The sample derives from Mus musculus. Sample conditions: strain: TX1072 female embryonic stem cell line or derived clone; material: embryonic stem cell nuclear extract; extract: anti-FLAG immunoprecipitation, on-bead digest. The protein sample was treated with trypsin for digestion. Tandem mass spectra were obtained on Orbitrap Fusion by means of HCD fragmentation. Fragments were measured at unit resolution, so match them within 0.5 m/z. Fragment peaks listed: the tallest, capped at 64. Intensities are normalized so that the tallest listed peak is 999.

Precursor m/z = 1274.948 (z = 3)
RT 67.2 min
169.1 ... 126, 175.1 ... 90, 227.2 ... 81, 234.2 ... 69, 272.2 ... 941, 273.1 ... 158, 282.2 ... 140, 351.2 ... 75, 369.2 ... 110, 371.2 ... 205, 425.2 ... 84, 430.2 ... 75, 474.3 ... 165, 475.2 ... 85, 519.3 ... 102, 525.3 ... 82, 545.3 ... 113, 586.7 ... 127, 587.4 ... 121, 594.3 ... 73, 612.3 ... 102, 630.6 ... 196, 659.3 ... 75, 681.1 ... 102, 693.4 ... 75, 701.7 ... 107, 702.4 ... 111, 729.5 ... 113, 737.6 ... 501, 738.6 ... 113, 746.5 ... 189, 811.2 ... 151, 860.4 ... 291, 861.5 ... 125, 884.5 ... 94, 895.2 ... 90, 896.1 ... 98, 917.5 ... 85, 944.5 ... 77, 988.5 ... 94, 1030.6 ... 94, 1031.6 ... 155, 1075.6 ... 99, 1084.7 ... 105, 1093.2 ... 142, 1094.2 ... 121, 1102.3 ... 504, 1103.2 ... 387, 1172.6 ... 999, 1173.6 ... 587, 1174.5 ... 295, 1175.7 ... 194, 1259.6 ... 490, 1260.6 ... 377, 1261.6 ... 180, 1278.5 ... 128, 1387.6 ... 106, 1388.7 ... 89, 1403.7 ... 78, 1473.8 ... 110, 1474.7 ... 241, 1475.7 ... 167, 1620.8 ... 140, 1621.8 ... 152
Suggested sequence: LLYEIQNRDEQAFPALSSSSVSQSPSQNSNACVPR, probability 0.99
Modifications: none; Monoisotopic mass: 3821.8279 Da; Matched intensity: 64%; Protein match: OTU domain-containing protein 4 (Otud4, B2RRE7); Position in protein: 457-491; Organism: Mus musculus; Measured neutral mass: 3821.822 Da; Stretches of unproven order: Y3-E4, I5-R8, D9-A12, P14-A15, L16-V21
Peak annotations: 175.1 (y1), 227.2 (b2), 272.2 (y2), 371.2 (y3), 474.3 (y4), 519.3 (b4), 545.3 (y5), 659.3 (y6), 737.6 (b12(2+)), 746.5 (y7), 811.2 (b13(2+)), 860.4 (y8), 861.5 (y8 isotope), 895.2 (b15(2+)), 988.5 (y9), 1030.6 (b8), 1075.6 (y10), 1093.2 (y22-H2O(2+)), 1102.3 (y22(2+) or y31(3+)), 1172.6 (y11), 1173.6 (y11 isotope), 1259.6 (y12), 1260.6 (y12 isotope), 1387.6 (y13), 1388.7 (y13 isotope), 1473.8 (b12), 1474.7 (y14), 1475.7 (y14 isotope), 1620.8 (b13), 1621.8 (b13 isotope)